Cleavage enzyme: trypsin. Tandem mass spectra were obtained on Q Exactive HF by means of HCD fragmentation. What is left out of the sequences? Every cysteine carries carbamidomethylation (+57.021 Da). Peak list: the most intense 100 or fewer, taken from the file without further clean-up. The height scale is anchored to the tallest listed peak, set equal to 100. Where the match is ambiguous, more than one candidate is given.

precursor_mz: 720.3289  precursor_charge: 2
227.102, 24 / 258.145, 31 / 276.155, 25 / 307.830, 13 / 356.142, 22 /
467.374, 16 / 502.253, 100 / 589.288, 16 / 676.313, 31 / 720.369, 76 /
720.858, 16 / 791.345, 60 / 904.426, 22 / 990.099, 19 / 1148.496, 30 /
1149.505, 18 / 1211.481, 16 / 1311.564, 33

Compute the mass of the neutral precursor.
Neutral mass = 2 × (m/z − 1.00728) = 1438.643 Da.

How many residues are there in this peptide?
Residue count: 12.

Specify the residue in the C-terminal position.
Lysine, i.e. K.

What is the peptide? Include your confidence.
KYDEIDSSPEEK
Confidence in the match: 99%
Also possible: nothing close

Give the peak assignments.
502.25 [y4], 791.35 [y7], 1311.56 [y11], 676.31 [y6], 258.15 [y2-H2O], 1148.50 [y10], 276.16 [y2], 227.10 [internal PE], 904.43 [y8], 1149.51 [y10+i], 589.29 [y5]